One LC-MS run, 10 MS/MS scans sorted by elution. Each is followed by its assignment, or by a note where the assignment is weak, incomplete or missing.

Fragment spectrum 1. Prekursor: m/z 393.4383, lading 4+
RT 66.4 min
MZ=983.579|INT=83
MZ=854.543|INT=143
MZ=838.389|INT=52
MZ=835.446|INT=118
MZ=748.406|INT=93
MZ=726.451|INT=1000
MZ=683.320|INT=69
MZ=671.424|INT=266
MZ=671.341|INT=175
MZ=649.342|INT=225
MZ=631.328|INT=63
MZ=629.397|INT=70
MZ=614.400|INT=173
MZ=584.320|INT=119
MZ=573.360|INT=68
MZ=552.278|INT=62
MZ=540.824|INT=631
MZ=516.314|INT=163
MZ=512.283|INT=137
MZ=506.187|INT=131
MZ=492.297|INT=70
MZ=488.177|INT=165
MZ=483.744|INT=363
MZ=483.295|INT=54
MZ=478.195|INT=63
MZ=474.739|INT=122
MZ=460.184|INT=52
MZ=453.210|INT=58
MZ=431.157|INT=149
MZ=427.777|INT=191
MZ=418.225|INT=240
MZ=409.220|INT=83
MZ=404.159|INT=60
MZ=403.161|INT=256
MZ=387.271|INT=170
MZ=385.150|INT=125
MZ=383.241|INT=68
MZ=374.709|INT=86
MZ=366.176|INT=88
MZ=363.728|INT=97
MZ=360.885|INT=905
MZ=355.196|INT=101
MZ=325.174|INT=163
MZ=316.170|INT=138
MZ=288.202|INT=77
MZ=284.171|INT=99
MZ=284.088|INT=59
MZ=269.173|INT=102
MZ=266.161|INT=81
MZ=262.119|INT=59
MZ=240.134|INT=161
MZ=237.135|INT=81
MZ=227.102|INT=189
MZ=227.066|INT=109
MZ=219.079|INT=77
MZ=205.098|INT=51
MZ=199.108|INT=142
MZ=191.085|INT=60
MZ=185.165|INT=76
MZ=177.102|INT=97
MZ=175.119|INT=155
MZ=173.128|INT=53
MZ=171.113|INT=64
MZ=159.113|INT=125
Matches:
1. EN(deam)GFGVMSVHEVHK - probable, 95%
Chemical formula: C68H103N19O22S
Calculated monoisotopic mass: 1569.7246 Da
Precursor error: -0.3 ppm
Matched intensity: 31%
Protein: DUF302 domain-containing protein (aq_598, O66857)
Taxon: Aquifex aeolicus
Fragment assignments:
227.066,b2-H2O
262.119,internal GFG
266.161,y2-H2O
284.088,b3-H2O
284.171,y2
316.170,y5-H2O++
325.174,y5++
366.176,internal VHE
374.709,y6++
383.241,y3
409.220,y7-H2O++
418.225,y7++
431.157,b4-H2O
453.210,internal SVHE
474.739,y8-H2O++
478.195,a5
483.744,y8++
488.177,b5-H2O
506.187,b5
512.283,y4
631.328,y5-H2O
649.342,y5
748.406,y6
835.446,y7

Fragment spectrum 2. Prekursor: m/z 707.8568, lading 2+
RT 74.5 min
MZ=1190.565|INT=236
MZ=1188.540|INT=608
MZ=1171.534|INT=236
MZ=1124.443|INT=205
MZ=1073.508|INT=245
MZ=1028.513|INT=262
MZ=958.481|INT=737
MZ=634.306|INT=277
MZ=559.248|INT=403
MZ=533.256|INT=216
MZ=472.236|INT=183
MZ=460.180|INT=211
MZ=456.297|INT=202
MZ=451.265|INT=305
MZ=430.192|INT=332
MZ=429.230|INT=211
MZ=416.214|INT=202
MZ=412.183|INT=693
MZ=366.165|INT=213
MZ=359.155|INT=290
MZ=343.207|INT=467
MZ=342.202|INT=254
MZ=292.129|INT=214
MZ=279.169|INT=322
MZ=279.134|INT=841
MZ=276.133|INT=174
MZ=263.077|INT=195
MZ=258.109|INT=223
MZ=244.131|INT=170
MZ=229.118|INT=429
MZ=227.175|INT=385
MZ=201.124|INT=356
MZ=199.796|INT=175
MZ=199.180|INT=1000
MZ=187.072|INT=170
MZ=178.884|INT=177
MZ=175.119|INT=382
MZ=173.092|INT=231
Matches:
1. LLDDPNLTQEEK - probable, 90%
Chemical formula: C60H99N15O24
Calculated monoisotopic mass: 1413.6987 Da
Precursor error: +0.2 ppm
Matched intensity: 34%
Protein: Gluconokinase (aq_288, O66641)
Taxon: Aquifex aeolicus
Fragment assignments:
199.180,a2
227.175,b2
342.202,b3
359.155,internal TQE
472.236,internal LTQE
533.256,y4
634.306,y5
958.481,y8
1073.508,y9
1188.540,y10

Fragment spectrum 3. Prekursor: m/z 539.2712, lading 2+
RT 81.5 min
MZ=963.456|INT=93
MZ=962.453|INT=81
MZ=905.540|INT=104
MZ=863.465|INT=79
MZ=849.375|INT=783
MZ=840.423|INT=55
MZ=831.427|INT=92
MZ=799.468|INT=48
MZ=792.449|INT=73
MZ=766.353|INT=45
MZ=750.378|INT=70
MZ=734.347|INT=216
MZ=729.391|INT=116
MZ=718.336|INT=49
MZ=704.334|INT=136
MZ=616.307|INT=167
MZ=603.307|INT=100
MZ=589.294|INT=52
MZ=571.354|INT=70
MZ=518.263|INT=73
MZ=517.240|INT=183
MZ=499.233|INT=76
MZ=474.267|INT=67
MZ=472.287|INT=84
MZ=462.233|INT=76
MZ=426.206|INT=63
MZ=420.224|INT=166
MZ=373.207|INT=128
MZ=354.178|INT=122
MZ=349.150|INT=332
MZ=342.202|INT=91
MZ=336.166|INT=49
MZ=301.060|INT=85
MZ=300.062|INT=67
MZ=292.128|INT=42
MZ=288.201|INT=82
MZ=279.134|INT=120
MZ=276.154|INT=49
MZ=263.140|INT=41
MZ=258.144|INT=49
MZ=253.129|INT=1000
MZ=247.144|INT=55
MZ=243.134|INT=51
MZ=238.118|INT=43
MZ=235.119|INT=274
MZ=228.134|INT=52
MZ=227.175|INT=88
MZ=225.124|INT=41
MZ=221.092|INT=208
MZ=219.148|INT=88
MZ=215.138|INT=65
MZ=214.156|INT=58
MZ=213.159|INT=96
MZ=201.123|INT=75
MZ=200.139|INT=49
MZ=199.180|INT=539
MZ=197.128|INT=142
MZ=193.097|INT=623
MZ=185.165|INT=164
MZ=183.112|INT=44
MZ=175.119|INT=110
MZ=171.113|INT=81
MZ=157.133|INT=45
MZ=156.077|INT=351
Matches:
1. GYQLVYTPH - confident, 99%
Chemical formula: C51H72N12O14
Calculated monoisotopic mass: 1076.5291 Da
Precursor error: -1.2 ppm
Matched intensity: 43%
Protein: Threonine--tRNA ligase (thrS, O67583)
Taxon: Aquifex aeolicus
Fragment assignments:
156.077,y1
193.097,a2
221.092,b2
235.119,y2-H2O
253.129,y2
336.166,y3-H2O
349.150,b3
354.178,y3
420.224,y7-H2O++
462.233,b4
499.233,y4-H2O
517.240,y4
616.307,y5
729.391,y6
840.423,y7-NH3

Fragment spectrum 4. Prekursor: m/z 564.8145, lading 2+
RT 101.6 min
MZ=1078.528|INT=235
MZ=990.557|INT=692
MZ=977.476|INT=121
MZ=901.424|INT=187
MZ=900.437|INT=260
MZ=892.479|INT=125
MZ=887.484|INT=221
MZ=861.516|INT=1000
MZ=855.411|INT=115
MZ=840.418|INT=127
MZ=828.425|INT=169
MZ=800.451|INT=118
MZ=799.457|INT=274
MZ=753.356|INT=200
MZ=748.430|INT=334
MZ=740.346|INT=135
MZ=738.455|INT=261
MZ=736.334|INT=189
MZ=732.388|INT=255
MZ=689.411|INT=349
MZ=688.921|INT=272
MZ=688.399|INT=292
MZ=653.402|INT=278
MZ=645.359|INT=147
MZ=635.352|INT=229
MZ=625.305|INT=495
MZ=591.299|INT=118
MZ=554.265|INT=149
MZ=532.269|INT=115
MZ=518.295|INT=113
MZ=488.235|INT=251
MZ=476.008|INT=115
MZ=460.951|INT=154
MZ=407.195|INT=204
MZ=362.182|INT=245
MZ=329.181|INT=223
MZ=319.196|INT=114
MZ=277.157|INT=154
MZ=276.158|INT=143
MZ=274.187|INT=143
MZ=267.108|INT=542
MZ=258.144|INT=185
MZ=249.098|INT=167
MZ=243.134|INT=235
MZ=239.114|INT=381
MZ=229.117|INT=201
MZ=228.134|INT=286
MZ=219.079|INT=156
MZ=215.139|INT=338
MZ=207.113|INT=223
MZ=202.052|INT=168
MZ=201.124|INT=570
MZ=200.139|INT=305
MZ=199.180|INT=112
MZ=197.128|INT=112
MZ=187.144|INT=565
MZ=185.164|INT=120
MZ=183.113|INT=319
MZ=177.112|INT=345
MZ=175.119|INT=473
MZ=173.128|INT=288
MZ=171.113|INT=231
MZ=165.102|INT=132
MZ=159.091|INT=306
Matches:
1. HELIEFALR as its M+1 isotope - confident, 99%
Chemical formula: C52H82N14O14
Calculated monoisotopic mass: 1126.6135 Da
Matched intensity: 26%
Protein: Ferrous iron transport protein B (feoB, O67296)
Taxon: Aquifex aeolicus
Fragment assignments:
175.119,y1
239.114,a2
249.098,b2-H2O
267.108,b2
362.182,b3-H2O
635.352,y5
748.430,y6
840.418,b7
861.516,y7
990.557,y8

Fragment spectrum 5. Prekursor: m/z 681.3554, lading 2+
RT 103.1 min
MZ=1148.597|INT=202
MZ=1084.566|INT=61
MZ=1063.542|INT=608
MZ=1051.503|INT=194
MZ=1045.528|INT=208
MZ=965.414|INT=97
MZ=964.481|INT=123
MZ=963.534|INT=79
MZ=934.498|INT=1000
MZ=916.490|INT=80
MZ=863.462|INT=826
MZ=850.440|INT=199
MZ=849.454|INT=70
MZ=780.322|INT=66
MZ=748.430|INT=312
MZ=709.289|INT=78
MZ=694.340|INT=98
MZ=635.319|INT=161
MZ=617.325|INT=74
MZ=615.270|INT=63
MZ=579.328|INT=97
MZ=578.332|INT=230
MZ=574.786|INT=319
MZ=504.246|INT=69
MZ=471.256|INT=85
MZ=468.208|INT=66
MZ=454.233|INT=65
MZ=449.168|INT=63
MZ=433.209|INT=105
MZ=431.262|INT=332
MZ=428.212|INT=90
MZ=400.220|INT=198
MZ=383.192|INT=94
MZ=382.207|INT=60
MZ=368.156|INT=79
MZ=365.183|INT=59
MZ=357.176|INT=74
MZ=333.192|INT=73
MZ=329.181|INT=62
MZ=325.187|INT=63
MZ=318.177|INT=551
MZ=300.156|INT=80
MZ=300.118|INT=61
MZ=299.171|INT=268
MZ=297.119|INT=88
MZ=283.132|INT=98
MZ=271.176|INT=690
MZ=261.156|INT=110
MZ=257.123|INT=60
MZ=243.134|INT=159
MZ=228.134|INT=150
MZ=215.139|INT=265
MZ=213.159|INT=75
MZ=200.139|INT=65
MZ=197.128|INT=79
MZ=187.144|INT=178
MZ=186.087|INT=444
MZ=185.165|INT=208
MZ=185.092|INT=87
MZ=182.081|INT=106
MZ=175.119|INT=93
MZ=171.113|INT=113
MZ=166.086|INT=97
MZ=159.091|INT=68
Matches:
1. AGGLEAN(deam)GLFIGNK - confident, 99%
Chemical formula: C60H96N16O20
Calculated monoisotopic mass: 1360.6987 Da
Precursor error: -1.8 ppm
Matched intensity: 62%
Protein: Uncharacterized protein aq_1439 (aq_1439, O67428)
Taxon: Aquifex aeolicus
Fragment assignments:
171.113,internal GL
186.087,b3
215.139,internal LE-CO
228.134,internal GGL
243.134,internal LE
261.156,y2
271.176,a4
299.171,b4
300.156,internal GLE
318.177,y3
357.176,internal GGLE
400.220,a5
428.212,b5
431.262,y4
433.209,internal N(deam)GLF
578.332,y5
617.325,y12++
748.430,y7
863.462,y8
934.498,y9
1045.528,y10-H2O
1063.542,y10

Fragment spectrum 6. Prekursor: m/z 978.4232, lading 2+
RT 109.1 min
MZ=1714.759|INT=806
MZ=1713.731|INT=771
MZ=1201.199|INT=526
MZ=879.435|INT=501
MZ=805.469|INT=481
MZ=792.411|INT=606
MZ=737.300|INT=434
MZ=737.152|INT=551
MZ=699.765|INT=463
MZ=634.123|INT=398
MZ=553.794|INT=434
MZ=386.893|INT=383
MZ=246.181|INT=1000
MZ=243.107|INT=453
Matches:
1. NQN(deam)GEFQEESHFFDVK - likely, 75%
Fragment assignments:
243.107,b2
246.181,y2
792.411,y6
879.435,y7
1713.731,y14

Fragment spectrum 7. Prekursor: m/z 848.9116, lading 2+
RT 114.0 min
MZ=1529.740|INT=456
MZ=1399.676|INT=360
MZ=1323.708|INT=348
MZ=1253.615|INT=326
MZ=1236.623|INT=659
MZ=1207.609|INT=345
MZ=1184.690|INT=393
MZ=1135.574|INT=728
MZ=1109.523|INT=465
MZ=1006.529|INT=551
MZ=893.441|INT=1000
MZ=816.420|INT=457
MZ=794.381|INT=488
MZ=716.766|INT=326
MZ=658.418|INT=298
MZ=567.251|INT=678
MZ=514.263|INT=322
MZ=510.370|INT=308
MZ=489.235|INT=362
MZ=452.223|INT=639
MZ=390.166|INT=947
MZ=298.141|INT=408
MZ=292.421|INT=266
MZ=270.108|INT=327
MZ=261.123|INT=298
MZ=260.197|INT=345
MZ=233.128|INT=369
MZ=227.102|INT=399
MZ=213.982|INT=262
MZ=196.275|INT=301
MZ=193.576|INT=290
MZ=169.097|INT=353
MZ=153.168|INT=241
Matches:
1. APEYTEIVNIN(deam)NYR - confident, 98%
Chemical formula: C75H113N19O26
Calculated monoisotopic mass: 1695.8104 Da
Precursor error: -1.0 ppm
Matched intensity: 50%
Protein: histidine kinase (aq_1825, O67686)
Taxon: Aquifex aeolicus
Fragment assignments:
169.097,b2
227.102,internal PE
298.141,b3
390.166,internal PEY
452.223,y3
567.251,y4
794.381,y6
893.441,y7
1006.529,y8
1135.574,y9
1236.623,y10
1399.676,y11

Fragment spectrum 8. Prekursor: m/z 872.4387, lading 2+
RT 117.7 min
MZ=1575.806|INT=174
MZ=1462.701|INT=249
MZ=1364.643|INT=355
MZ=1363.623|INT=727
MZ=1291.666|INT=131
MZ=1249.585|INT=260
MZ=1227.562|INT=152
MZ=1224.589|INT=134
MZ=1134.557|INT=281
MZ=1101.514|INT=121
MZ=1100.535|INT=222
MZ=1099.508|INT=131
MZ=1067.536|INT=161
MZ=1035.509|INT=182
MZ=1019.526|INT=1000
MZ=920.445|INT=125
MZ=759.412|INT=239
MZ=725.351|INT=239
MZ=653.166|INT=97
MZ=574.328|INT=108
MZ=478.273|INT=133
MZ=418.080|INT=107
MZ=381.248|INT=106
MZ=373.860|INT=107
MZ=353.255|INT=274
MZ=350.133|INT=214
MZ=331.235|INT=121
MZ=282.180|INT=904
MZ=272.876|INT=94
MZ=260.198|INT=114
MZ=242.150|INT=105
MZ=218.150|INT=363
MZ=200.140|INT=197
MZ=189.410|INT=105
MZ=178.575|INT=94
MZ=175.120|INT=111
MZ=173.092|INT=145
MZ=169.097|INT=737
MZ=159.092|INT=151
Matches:
1. PALVNDDPYGQGWIAK - confident, 99%
Chemical formula: C80H118N20O24
Calculated monoisotopic mass: 1742.8628 Da
Precursor error: +0.0 ppm
Matched intensity: 69%
Protein: Glycine cleavage system H protein 5 (gcvH5, O66720)
Taxon: Aquifex aeolicus
Fragment assignments:
159.092,W immonium
169.097,b2
200.140,y2-H2O
218.150,y2
282.180,b3
331.235,y3
353.255,a4
381.248,b4
478.273,b5-NH3
574.328,y5
725.351,b7
759.412,y7
1019.526,y9
1134.557,y10
1227.562,b12
1249.585,y11
1363.623,y12
1462.701,y13
1575.806,y14

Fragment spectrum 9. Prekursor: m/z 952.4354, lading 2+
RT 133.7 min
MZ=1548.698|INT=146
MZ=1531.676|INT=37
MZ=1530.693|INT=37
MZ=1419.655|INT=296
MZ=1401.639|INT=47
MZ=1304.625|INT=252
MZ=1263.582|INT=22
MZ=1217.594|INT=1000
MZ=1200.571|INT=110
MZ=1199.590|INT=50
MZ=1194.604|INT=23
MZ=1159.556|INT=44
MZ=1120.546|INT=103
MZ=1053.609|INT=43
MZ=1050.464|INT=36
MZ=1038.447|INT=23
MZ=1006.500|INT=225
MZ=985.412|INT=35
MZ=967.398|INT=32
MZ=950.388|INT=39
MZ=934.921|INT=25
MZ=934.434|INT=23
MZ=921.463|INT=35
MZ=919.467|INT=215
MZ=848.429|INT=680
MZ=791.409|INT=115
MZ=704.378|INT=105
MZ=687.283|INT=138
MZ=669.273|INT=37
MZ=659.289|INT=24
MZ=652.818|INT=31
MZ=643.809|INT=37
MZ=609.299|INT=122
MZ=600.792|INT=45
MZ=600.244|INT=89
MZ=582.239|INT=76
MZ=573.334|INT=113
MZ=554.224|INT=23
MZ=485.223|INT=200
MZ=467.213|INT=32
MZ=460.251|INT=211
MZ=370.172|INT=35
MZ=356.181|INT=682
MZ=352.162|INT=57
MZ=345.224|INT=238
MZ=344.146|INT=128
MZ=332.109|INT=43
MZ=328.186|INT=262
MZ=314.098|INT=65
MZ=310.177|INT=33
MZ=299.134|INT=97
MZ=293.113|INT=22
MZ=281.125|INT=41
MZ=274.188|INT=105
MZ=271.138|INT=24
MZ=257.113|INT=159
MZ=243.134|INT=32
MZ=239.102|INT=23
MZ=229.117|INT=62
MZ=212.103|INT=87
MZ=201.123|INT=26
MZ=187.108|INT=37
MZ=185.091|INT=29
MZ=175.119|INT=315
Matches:
1. (fo)-LDVEDSPNSAGSMIDAVR - likely, 75%
Fragment assignments:
175.119,y1
185.091,internal SP
212.103,internal PN
229.117,a2
239.102,b2-H2O
257.113,b2
274.188,y2
281.125,internal SPN-H2O
299.134,internal SPN
314.098,internal EDS-H2O
328.186,a3
332.109,internal EDS
344.146,internal DVE
345.224,y3
356.181,b3
370.172,internal PNSA
460.251,y4
467.213,b4-H2O
485.223,b4
573.334,y5
582.239,b5-H2O
600.792,y12-NH3++
609.299,y12++
643.809,y13-H2O++
652.818,y13++
659.289,a6
669.273,b6-H2O
687.283,b6
704.378,y6
791.409,y7
848.429,y8
919.467,y9
967.398,b9-H2O
985.412,b9
1006.500,y10
1038.447,b10-H2O
1120.546,y11
1199.590,y12-H2O
1200.571,y12-NH3
1217.594,y12
1304.625,y13
1401.639,y14-H2O
1419.655,y14
1530.693,y15-H2O
1531.676,y15-NH3
1548.698,y15

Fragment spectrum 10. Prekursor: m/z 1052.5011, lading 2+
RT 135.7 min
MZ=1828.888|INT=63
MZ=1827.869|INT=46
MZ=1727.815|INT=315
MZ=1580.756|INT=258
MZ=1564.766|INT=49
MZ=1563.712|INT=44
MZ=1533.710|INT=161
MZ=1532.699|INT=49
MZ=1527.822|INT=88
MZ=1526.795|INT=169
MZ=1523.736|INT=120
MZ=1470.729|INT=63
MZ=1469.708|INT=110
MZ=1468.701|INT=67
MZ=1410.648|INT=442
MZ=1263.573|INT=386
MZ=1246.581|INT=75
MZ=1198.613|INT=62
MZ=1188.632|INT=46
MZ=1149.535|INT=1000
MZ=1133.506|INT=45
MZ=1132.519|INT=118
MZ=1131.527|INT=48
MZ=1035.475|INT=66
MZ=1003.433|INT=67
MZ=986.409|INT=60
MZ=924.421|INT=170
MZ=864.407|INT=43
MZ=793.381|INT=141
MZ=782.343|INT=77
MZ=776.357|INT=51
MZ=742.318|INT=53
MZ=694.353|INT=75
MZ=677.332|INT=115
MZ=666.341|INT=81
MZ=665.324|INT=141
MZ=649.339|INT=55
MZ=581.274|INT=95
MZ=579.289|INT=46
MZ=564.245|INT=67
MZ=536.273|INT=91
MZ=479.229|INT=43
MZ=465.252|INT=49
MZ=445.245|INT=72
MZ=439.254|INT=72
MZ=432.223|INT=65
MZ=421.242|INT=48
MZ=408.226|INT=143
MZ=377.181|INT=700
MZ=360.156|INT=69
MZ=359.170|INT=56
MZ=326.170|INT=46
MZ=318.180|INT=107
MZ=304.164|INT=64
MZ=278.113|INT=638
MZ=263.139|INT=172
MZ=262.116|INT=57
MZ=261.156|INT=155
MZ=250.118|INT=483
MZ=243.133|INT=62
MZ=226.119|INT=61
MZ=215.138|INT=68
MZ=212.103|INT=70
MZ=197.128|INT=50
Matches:
1. NYVFGLFNPQMQEQFNK - confident, 99%
Chemical formula: C97H138N24O27S
Calculated monoisotopic mass: 2102.9884 Da
Precursor error: -0.4 ppm
Matched intensity: 78%
Protein: Uncharacterized protein aq_271 (aq_271, O66628)
Taxon: Aquifex aeolicus
Fragment assignments:
212.103,internal NP
226.119,internal PQ
250.118,a2
261.156,y2
262.116,internal FN
263.139,internal YV
278.113,b2
304.164,internal VFG
318.180,internal FGL
359.170,b3-H2O
360.156,b3-NH3
377.181,b3
408.226,y3
432.223,internal GLFN
465.252,internal FGLF
536.273,y4
564.245,b5-NH3
581.274,b5
665.324,y5
677.332,b6-NH3
694.353,b6
742.318,internal PQMQEQ
776.357,y6-NH3
793.381,y6
864.407,y14++
924.421,y7
1035.475,b9-NH3
1131.527,y9-H2O
1132.519,y9-NH3
1149.535,y9
1263.573,y10
1410.648,y11
1523.736,y12
1563.712,y13-NH3
1580.756,y13
1727.815,y14

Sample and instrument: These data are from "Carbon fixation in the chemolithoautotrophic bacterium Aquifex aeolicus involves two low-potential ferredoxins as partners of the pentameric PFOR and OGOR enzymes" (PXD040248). The biological material was derived from Aquifex aeolicus. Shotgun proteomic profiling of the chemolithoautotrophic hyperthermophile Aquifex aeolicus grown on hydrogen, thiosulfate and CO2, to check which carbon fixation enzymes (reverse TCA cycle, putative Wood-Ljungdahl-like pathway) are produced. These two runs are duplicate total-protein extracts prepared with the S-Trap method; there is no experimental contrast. Conditions of this sample: strain: VF5; material: cells; medium: SME mineral medium with thiosulfate under H2/CO2; time: late exponential phase; extract: total protein extract (5% SDS), S-Trap digestion. The enzyme used for digestion was trypsin. Peptides were fragmented with HCD and the spectra were recorded on Q Exactive.